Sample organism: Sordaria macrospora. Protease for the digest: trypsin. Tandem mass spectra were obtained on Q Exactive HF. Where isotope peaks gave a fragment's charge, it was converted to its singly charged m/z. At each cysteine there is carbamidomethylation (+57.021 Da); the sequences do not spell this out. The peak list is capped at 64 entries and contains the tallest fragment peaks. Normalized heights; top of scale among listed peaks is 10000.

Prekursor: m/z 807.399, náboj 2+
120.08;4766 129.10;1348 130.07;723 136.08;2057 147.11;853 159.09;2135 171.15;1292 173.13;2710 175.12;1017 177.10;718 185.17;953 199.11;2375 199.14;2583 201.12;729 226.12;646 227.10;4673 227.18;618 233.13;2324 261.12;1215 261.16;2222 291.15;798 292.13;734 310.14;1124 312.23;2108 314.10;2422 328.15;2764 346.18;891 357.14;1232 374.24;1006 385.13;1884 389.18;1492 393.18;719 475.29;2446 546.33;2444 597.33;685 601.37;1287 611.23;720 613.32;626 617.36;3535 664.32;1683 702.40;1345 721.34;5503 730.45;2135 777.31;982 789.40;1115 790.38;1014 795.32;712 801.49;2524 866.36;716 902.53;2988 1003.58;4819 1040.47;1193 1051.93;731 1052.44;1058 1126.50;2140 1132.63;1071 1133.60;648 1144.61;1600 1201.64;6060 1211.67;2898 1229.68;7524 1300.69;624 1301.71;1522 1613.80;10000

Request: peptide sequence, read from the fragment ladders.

The precursor is at m/z 807.399, its charge is 2+, and its neutral mass is 1612.783 Da.

Start at 19.018 (water plus a proton) and follow the y series from the C-terminus:
y1 147.11: +128.09 = K
y2 261.16: +114.05 = N
y3 374.24: +113.08 = L/I
y4 475.29: +101.05 = T
y5 546.33: +71.04 = A
y6 617.36: +71.03 = A
y7 730.45: +113.09 = L/I
y8 801.49: +71.04 = A
y9 902.53: +101.04 = T
y10 1003.58: +101.05 = T
y11 1132.63: +129.05 = E
y12 1229.68: +97.05 = P
The gap from the last y ion to the whole peptide (MH+) is 384.11, which corresponds to a stretch of undetermined residues

b series, read from the N-terminus, beginning at a proton (1.007):
b(n) 314.10: +313.09 = a stretch of undetermined residues
b(n) 385.13: +71.03 = A
b(n) 611.23: +226.10 = a gap that may be E + P (this step gives no order)

What the steps support is (313.09 Da)APETTALAATLNK; they leave the rest open. L stands for leucine or isoleucine, which have the same mass.

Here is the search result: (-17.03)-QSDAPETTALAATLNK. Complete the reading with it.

(-17.03)-QSD accounts for the 313.09 gap (calc. 313.091).
Its calculated mass is 1612.794 Da, and the precursor gives 1612.783.

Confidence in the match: 0.90
Assignments:
mz,ion
147.11,y1
261.16,y2
374.24,y3
475.29,y4
546.33,y5
617.36,y6
730.45,y7
801.49,y8
902.53,y9
1003.58,y10
1132.63,y11
1229.68,y12
314.10,b3
385.13,b4
611.23,b6
129.10,y1-18
1211.67,y12-18
795.32,b8-18
866.36,b9-18
357.14,a4
1613.80,parent
310.14,internal PET-18
328.15,internal PET
613.32,internal PETTAL